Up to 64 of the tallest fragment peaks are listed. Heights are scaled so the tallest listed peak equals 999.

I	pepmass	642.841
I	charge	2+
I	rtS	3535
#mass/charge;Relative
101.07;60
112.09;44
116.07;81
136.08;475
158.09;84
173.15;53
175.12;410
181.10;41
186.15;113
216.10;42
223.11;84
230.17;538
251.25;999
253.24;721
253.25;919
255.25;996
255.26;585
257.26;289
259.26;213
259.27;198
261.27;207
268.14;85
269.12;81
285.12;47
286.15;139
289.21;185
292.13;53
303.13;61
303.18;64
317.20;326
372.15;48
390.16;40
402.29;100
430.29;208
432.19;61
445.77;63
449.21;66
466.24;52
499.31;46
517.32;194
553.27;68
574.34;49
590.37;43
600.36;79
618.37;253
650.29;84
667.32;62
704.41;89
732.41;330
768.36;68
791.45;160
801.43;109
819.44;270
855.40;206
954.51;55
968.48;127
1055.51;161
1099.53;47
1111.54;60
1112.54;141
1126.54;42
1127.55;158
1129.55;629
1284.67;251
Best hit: [+229.1629]-SLSTNSYQR [low, 50%]; [+229.1629]-SISTNSYQR [low, 50%]
Measured neutral mass: 1283.667 Da
Matched peaks (best match): Q immonium 101.07 | R-NH3 immonium 112.09 | Y immonium 136.08 | y1-NH3 158.09 | y1 175.12 | whole tag 230.17 | internal STN-H2O 285.12 | y2-NH3 286.15 | a1 289.21 | internal STN 303.13 | y2 303.18 | b1 317.20 | internal STNS 390.16 | a2 402.29 | b2 430.29 | y3-NH3 449.21 | y3 466.24 | b3-H2O 499.31 | b3 517.32 | y4 553.27 | a4 590.37 | b4-H2O 600.36 | b4 618.37 | y5-NH3 650.29 | y5 667.32 | a5 704.41 | b5 732.41 | y6 768.36 | a6 791.45 | b6-H2O 801.43 | b6 819.44 | y7 855.40 | y8 968.48 | prec 1284.67

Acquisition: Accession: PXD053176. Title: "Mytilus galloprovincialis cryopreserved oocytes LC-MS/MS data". Source species: Mytilus galloprovincialis. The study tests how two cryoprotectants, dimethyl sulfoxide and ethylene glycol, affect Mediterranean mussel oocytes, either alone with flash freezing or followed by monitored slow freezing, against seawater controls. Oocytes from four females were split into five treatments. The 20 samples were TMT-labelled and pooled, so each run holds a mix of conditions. Recorded for this sample: material: oocytes; multiplexed conditions: seawater control, DMSO 1.5 M, ethylene glycol 1.5 M, each cryoprotectant with flash freezing or monitored slow freezing; fraction: 3. Protein cleavage by trypsin. Spectra were acquired on LTQ Orbitrap Elite.